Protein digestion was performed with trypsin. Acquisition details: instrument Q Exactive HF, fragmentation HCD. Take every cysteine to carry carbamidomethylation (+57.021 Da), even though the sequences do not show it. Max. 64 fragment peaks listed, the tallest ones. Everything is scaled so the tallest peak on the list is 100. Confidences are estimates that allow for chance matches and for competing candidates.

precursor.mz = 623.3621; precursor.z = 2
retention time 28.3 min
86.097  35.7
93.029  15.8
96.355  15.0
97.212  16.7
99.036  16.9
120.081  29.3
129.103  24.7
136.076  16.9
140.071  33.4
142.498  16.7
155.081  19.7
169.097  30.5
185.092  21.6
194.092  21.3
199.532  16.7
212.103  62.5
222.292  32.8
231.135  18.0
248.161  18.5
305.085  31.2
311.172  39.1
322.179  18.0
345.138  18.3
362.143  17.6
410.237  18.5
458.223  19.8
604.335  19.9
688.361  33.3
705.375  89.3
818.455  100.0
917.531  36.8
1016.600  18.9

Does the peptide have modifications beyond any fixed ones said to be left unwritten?
No, none to report.

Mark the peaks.
248.161 y2+; 604.335 y5+; 705.375 y6+; 818.455 y7+; 917.531 y8+; 1016.600 y9+; 129.103 y1-H2O+; 231.135 y2-NH3+; 688.361 y6-NH3+; 212.103 b2-H2O+; 311.172 b3-H2O+; 410.237 b4-H2O+; 345.138 internal TEN; 458.223 internal ITEN; 86.097 imm(L/I)

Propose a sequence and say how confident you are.
QTVVITENLTK (prob. 90%)